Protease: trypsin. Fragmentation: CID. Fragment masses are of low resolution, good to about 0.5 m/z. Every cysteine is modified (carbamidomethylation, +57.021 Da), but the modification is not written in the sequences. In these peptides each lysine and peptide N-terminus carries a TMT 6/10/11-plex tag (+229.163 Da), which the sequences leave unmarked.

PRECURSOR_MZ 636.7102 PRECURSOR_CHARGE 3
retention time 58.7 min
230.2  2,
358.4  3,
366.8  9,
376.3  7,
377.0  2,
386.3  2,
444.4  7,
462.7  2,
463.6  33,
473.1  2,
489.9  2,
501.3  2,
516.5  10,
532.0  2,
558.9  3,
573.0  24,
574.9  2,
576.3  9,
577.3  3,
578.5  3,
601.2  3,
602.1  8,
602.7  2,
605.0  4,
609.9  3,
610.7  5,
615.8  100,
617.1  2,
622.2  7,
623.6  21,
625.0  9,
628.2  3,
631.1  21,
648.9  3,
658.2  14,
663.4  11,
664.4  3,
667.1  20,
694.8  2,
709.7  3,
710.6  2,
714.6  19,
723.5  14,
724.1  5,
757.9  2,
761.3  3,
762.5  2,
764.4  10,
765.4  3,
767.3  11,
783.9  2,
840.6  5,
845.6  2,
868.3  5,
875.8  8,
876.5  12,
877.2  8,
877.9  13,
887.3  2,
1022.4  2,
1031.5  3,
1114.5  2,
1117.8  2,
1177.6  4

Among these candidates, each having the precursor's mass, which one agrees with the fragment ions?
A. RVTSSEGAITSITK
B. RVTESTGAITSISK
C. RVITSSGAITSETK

B

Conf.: 0.99
Ions assigned: b9 2+ 573.0, b10 2+ 623.6, prec-H2O 3+ 631.1, b11 2+ 667.1, b12-H2O 2+ 714.6, b12 2+ 723.5, b13 2+ 767.3, y4 663.4, y5 764.4, b8 2+ 516.5, y3 576.3, y1 376.3, y5 13C 765.4, y3 13C 577.3, b8 1031.5, y4 13C 664.4, b1 386.3